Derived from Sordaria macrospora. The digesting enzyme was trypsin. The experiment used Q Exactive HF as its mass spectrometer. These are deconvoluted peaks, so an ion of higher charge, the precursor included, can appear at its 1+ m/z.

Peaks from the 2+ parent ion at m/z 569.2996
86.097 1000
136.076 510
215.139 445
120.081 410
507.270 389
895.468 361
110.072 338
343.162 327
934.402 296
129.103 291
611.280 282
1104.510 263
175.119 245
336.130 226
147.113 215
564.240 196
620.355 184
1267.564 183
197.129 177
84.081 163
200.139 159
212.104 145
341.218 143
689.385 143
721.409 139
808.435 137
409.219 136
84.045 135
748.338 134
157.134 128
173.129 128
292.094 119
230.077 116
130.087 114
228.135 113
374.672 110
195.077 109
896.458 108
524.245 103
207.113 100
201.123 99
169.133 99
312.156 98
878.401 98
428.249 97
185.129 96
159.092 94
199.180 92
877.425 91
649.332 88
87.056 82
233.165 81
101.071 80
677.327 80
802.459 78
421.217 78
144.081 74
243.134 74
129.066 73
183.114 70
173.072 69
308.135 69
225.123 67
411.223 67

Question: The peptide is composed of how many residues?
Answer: The peptide has 10 residues.

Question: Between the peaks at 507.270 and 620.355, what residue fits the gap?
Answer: Gap of 113.085 observed, consistent with residue mass 113.084 for leucine or isoleucine (L/I).

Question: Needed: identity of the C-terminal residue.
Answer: R, that is, arginine.

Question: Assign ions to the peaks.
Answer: [(175.119, "y1 +R"), (507.270, "y4 +GQF"), (620.355, "y5 +I"), (721.409, "y6 +T"), (808.435, "y7 +S"), (895.468, "y8 +S"), (243.134, "b2 +EL"), (225.123, "b2-H2O"), (312.156, "b3-H2O"), (215.139, "a2"), (84.045, "immonium E-H2O"), (86.097, "immonium L/I"), (101.071, "immonium Q"), (120.081, "immonium F")]

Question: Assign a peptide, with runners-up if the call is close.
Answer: ELSSTIGQFR (very likely, 90%)
Probably mixed in: [Gln->pyro-Glu]-QSHLDLSNIK/2 at m/z 569.30, with y1 147.113, b3 336.130, b6 677.327, y6 689.385, b8 878.401